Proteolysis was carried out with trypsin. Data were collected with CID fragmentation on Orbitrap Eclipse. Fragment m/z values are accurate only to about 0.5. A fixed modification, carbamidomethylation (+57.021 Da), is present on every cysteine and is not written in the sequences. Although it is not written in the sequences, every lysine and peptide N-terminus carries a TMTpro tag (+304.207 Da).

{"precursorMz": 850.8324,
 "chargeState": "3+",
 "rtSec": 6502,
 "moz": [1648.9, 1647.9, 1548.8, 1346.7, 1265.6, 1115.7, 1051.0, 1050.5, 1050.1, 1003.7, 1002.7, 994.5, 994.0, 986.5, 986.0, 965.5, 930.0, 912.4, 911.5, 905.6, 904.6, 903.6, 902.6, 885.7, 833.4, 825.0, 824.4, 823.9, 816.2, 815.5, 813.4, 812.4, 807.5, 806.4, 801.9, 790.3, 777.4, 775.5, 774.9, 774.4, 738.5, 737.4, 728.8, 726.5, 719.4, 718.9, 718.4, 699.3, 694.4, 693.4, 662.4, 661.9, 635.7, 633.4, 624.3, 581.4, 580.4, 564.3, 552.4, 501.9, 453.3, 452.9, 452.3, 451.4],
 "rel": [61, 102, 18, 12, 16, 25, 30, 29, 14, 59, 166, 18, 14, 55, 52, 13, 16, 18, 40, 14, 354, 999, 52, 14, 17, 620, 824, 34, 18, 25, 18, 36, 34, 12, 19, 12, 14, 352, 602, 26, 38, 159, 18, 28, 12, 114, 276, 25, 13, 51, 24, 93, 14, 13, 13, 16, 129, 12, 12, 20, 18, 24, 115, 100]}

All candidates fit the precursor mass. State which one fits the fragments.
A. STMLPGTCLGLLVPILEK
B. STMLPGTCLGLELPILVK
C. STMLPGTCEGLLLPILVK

A: STMLPGTCLGLLVPILEK.

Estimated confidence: firm
Peak labels:
y1 451.4
y2 580.4
y3 693.4
y5 903.6
y5++ 452.3
y6 1002.7
y7 1115.7
b4 737.4
b9 1265.6
b10++ 661.9
b11++ 718.4
b12 1548.8
b12++ 774.9
b13 1647.9
b13++ 824.4
b16++ 986.0
b17++ 1050.5
b13-H2O++ 815.5
y2 iso1 581.4
y3 iso1 694.4
b4 iso1 738.5
y5 iso1 904.6
y6 iso1 1003.7
b13 iso1 1648.9